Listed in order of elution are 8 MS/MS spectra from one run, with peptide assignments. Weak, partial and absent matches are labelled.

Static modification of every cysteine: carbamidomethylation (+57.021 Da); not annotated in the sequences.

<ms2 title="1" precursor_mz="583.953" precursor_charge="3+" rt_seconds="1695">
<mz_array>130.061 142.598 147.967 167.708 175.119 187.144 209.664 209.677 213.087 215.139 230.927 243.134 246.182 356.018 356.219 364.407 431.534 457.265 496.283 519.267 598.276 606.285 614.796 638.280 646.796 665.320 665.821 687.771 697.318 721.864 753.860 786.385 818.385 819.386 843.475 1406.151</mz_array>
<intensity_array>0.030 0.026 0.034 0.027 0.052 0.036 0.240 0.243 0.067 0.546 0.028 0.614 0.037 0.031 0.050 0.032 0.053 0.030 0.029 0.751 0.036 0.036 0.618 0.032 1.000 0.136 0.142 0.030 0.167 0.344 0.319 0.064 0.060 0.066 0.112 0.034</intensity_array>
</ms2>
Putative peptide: LELTPGSEGM(+15.99)GGCIRR via the M+1 peak
Assignment confidence: 90%
Other contenders: none in contention
Explained peaks: [(646.796, "y12^2"), (614.796, "y12-CH4SO^2"), (243.134, "b2"), (215.139, "a2"), (721.864, "y14-CH4SO^2"), (753.860, "y14^2"), (697.318, "y13^2"), (665.821, "y13-CH4SO^2 isotope"), (665.320, "y13-CH4SO^2"), (786.385, "y15-CH4SO^2"), (818.385, "y15^2"), (175.119, "y1"), (356.219, "b3"), (598.276, "y11^2"), (638.280, "y12-NH3^2"), (457.265, "b4")]

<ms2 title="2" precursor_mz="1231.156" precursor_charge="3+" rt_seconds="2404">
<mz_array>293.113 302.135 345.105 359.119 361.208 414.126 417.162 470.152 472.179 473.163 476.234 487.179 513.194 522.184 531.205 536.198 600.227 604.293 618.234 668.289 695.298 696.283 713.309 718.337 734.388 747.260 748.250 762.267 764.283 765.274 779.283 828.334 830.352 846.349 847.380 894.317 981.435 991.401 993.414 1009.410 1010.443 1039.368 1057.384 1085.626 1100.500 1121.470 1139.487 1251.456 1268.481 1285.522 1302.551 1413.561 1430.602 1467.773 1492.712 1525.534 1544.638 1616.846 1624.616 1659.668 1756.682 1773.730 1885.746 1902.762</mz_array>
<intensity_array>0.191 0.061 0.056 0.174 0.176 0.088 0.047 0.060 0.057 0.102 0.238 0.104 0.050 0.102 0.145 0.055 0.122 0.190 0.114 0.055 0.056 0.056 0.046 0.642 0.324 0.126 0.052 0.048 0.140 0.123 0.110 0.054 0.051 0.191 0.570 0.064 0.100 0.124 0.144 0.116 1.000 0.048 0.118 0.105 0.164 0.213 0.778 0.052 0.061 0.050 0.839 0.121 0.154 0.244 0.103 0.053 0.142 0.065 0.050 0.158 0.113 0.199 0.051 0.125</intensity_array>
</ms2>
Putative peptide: SVDDNSLDYEQDDQYENDNQYEYENQDDVK via the M+2 peak
Assignment confidence: 99%
Other contenders: none in contention
Explained peaks: [(1010.443, "y8"), (1302.551, "y10"), (1139.487, "y9"), (718.337, "y6"), (847.380, "y7"), (476.234, "y4"), (1121.470, "y9-H2O"), (1773.730, "y14"), (846.349, "b8"), (293.113, "YE internal"), (604.293, "y5"), (361.208, "y3"), (359.119, "QDD internal"), (1659.668, "y13"), (1430.602, "y11"), (531.205, "b5"), (993.414, "y8-NH3"), (1544.638, "y12"), (1902.762, "y15"), (991.401, "b9-H2O"), (600.227, "b6-H2O"), (1009.410, "b9"), (618.234, "b6"), (1756.682, "y14-NH3"), (487.179, "QDDQ internal"), (522.184, "DDQY internal"), (473.163, "ENDN internal"), (302.135, "b3"), (472.179, "NDNQ internal"), (345.105, "DDN internal"), (536.198, "DYEQ internal"), (828.334, "b8-H2O"), (1885.746, "y15-NH3"), (1285.522, "y10-NH3"), (1624.616, "b14"), (513.194, "b5-H2O"), (417.162, "b4"), (713.309, "b7-H2O")]

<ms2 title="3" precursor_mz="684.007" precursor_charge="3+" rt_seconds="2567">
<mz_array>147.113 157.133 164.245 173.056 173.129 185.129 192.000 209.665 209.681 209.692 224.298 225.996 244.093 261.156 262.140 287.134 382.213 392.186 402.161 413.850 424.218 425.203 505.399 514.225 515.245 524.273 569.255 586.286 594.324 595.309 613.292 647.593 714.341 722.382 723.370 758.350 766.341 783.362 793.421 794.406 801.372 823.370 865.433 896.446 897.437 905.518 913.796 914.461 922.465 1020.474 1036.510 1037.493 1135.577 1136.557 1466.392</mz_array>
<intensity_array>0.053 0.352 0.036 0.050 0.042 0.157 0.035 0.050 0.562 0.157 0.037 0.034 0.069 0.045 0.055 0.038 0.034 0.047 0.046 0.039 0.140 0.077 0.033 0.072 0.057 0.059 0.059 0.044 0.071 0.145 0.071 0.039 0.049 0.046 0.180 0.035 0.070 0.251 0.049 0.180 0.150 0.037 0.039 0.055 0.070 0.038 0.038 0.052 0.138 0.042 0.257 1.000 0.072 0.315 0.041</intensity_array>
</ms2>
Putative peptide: ALTDNAQSLVN(+0.98)GAAQAVYN(+0.98)K
Assignment confidence: 98%
Other contenders: none in contention
Explained peaks: [(1037.493, "y10"), (157.133, "a2"), (1136.557, "y11"), (783.362, "b8-H2O"), (794.406, "y7"), (723.370, "y6"), (185.129, "b2"), (801.372, "b8"), (595.309, "y5"), (922.465, "y9"), (425.203, "y3"), (897.437, "b9-NH3"), (244.093, "N(+0.98)GA internal"), (569.255, "b6-NH3"), (524.273, "y4"), (515.245, "b5"), (896.446, "b9-H2O"), (262.140, "y2"), (147.113, "y1"), (914.461, "b9"), (173.056, "N(+0.98)G internal"), (714.341, "b7"), (402.161, "TDNA internal"), (586.286, "b6"), (1020.474, "y10-NH3"), (865.433, "y8"), (287.134, "AQS internal")]

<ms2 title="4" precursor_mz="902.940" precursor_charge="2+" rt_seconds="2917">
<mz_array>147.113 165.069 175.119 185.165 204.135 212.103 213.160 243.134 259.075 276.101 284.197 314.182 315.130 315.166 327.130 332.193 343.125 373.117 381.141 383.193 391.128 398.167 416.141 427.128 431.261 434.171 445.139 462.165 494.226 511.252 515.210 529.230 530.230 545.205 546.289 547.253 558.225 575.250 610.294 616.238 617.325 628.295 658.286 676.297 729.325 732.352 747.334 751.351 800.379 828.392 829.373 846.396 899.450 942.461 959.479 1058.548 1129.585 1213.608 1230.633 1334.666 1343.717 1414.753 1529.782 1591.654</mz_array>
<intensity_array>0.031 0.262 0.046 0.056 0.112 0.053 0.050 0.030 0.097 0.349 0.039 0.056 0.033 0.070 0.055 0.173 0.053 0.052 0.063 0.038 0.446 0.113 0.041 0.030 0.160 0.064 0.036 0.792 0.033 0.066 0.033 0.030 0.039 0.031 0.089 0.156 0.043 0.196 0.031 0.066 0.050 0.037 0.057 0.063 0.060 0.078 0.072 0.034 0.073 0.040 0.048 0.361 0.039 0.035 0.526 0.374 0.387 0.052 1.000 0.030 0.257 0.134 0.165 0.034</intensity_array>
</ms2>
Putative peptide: M(+15.99)QDAITAVINS(+27.99)ADVQGK
Assignment confidence: 90%
Other contenders: none in contention
Explained peaks: [(1230.633, "y12"), (462.165, "b4"), (959.479, "b9"), (391.128, "b3"), (1129.585, "y11"), (1058.548, "y10"), (846.396, "b8"), (276.101, "b2"), (1343.717, "y13"), (575.250, "b5"), (332.193, "y3"), (1529.782, "y15"), (431.261, "y4"), (547.253, "a5"), (1414.753, "y14"), (398.167, "b4-CH4SO"), (204.135, "y2"), (259.075, "b2-NH3"), (546.289, "y5"), (732.352, "y7"), (747.334, "b7"), (315.166, "y3-NH3"), (511.252, "b5-CH4SO"), (434.171, "a4"), (676.297, "b6"), (729.325, "b7-H2O"), (658.286, "b6-H2O"), (185.165, "VI-CO internal"), (314.182, "y3-H2O"), (327.130, "b3-CH4SO"), (212.103, "b2-CH4SO"), (373.117, "b3-H2O"), (1213.608, "y12-NH3"), (617.325, "y6"), (213.160, "VI internal"), (829.373, "b8-NH3"), (558.225, "b5-NH3"), (416.141, "NS(+27.99)AD internal"), (828.392, "b8-H2O"), (284.197, "AVI internal"), (445.139, "b4-NH3"), (942.461, "b9-NH3"), (315.130, "QDA internal"), (147.113, "y1")]

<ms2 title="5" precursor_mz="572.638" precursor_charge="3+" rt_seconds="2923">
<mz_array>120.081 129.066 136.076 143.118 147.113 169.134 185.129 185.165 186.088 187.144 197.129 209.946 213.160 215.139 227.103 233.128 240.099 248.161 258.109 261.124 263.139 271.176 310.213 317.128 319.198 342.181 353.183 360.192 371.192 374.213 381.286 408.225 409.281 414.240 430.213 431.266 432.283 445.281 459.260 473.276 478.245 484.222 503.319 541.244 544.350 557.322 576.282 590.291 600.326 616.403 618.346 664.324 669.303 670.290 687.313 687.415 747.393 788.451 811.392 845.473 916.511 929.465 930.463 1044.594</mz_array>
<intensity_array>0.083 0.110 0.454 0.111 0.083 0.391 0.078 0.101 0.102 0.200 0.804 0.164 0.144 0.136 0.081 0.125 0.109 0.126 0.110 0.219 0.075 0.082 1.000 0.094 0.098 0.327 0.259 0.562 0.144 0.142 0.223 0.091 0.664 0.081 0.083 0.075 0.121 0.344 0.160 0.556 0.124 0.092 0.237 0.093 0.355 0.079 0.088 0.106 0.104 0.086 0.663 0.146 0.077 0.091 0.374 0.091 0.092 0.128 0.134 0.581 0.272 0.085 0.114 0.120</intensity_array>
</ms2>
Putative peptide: EQLMGQIAGGIN(+0.98)ALATK
Assignment confidence: 99%
Other contenders: none in contention
Explained peaks: [(618.346, "y6"), (845.473, "y9"), (687.313, "b6"), (916.511, "y10"), (353.183, "b3-H2O"), (503.319, "y5"), (371.192, "b3"), (788.451, "y8"), (248.161, "y2"), (432.283, "y4"), (258.109, "b2"), (240.099, "b2-H2O"), (186.088, "AGG internal"), (319.198, "y3"), (317.128, "MGQ internal"), (541.244, "b5-H2O"), (484.222, "b4-H2O"), (670.290, "b6-NH3"), (430.213, "QLMG internal"), (147.113, "y1"), (669.303, "b6-H2O")]

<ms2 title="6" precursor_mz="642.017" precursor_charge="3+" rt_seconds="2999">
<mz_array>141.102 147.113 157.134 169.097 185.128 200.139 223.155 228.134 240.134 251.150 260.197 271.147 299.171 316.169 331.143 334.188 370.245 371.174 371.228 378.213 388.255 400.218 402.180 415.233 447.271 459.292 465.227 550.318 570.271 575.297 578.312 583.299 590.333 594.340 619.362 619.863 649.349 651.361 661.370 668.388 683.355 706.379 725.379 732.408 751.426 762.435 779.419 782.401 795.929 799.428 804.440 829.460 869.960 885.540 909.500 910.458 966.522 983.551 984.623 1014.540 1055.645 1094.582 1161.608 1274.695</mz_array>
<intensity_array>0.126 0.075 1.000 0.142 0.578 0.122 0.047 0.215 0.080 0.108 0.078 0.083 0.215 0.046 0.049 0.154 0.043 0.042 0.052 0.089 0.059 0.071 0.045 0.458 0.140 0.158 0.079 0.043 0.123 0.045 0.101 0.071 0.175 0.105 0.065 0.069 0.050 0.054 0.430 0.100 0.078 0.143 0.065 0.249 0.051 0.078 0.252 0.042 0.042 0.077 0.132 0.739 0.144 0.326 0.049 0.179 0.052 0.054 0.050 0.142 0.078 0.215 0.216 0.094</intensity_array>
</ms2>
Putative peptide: AIMPVHLFGQPAAMAQIK via the M+1 peak
Assignment confidence: 99%
Other contenders: none in contention
Explained peaks: [(157.134, "a2"), (829.460, "y8"), (185.128, "b2"), (415.233, "y8^2"), (661.370, "y6"), (732.408, "y7"), (1161.608, "y11"), (1094.582, "b10"), (590.333, "y5"), (459.292, "y4"), (334.188, "PVH internal"), (869.960, "y16^2"), (706.379, "y13^2"), (1014.540, "y10"), (169.097, "PA internal"), (447.271, "PVHL internal"), (804.440, "y15^2"), (141.102, "PA-CO internal"), (570.271, "PAAMAQ internal"), (251.150, "HL internal"), (594.340, "PVHLF internal"), (1274.695, "y12"), (240.134, "PAA internal"), (465.227, "MPVH internal"), (260.197, "y2"), (762.435, "b7"), (147.113, "y1"), (388.255, "y3"), (651.361, "PVHLFG internal"), (371.228, "y3-NH3"), (966.522, "b9"), (649.349, "b6"), (331.143, "MAQ internal"), (909.500, "b8"), (223.155, "HL-CO internal"), (316.169, "b3"), (402.180, "AMAQ internal"), (370.245, "y3-H2O"), (371.174, "PAAM internal"), (795.929, "y15-NH3^2")]

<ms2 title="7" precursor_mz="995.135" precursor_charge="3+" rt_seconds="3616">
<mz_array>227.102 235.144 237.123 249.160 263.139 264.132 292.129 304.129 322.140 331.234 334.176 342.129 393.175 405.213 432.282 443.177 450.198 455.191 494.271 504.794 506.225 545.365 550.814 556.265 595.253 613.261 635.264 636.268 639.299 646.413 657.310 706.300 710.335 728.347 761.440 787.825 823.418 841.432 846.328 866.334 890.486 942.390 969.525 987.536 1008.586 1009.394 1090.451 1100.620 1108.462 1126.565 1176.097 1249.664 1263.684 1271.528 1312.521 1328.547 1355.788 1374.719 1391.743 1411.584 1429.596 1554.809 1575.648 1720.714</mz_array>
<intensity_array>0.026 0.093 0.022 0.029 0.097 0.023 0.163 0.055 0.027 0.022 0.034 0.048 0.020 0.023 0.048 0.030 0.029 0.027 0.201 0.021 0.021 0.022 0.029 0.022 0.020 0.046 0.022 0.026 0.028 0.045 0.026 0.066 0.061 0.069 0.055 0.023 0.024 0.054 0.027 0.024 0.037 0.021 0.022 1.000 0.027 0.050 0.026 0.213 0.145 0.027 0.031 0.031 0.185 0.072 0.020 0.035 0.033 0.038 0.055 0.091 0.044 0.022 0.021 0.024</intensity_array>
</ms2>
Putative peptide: none found

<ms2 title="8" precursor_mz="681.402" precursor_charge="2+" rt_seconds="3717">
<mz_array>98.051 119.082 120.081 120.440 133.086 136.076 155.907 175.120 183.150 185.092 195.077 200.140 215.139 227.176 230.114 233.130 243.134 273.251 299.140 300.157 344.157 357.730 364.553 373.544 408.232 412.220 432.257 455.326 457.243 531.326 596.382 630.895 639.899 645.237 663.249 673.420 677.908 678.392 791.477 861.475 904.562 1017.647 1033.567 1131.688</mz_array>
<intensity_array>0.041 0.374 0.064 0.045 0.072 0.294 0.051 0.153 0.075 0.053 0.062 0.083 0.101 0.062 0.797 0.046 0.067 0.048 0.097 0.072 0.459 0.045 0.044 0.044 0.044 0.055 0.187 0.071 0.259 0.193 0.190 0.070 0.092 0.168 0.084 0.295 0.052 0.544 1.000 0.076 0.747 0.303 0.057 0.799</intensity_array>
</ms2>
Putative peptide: TQNLLLFVSGLR via the M+1 peak
Assignment confidence: 99%
Other contenders: none in contention
Explained peaks: [(791.477, "y7"), (1131.688, "y10"), (230.114, "b2"), (904.562, "y8"), (678.392, "y6"), (344.157, "b3"), (1017.647, "y9"), (457.243, "b4"), (531.326, "y5"), (432.257, "y4"), (175.120, "y1"), (120.081, "F immonium"), (227.176, "LL internal")]

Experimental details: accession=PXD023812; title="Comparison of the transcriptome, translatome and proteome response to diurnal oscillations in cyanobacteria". Source organism: Synechocystis sp. PCC 6803 substr. GT-I. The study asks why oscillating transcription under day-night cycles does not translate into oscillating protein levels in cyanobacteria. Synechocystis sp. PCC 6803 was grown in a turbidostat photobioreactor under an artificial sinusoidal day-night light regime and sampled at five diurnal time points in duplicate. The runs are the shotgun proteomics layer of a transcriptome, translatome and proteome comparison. Conditions of this sample: strain: PCC 6803 substrain GT-I; material: cells; medium: BG-11; setting: turbidostat photobioreactor, artificial day-night light regime, 7% CO2. The protease here was trypsin. Recorded with HCD fragmentation (instrument: Q Exactive HF).